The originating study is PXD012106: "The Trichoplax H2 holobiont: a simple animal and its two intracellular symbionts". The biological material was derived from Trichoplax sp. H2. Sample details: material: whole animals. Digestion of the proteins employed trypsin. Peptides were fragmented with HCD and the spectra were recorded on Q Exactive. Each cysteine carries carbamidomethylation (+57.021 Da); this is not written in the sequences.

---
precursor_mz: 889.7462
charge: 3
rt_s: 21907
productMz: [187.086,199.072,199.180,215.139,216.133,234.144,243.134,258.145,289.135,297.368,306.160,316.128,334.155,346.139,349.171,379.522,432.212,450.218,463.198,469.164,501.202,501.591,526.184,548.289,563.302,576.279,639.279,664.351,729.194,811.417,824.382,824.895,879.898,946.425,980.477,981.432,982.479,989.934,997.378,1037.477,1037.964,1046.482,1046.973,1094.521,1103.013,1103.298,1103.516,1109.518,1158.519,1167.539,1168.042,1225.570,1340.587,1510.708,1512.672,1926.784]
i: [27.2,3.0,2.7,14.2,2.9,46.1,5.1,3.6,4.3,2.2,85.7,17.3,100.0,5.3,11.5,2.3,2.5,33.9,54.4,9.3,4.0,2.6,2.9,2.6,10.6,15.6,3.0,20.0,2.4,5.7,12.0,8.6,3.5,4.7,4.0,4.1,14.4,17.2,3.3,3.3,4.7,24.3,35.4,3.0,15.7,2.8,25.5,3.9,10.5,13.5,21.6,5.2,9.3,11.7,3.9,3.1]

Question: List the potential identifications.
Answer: FWEIISDEHGLDNEGNFTLTDSK
Chance of being right: 0.99

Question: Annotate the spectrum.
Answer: TL internal at 215.139, y2-H2O at 216.133, y2 at 234.144, EI internal at 243.134, a2 at 306.160, WE internal at 316.128, b2 at 334.155, y3 at 349.171, y4-H2O at 432.212, y4 at 450.218, b3 at 463.198, SDEH internal at 469.164, a4 at 548.289, y5 at 563.302, b4 at 576.279, y6 at 664.351, y7 at 811.417, y15++ at 824.382, y16-H2O++ at 879.898, y17++ at 946.425, y9 at 982.479, y18++ at 989.934, y19-H2O++ at 1037.477, y19-NH3++ at 1037.964, y19++ at 1046.482, y20++ at 1103.013, y20++ iso1 at 1103.516, b19++ at 1109.518, y21++ at 1167.539, y21++ iso1 at 1168.042, y11 at 1225.570, y12 at 1340.587, y14 at 1510.708

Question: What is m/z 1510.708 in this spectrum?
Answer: The ion observed at m/z 1510.708 is y14. It represents the last 14 residues (GLDNEGNFTLTDSK), charge 1+.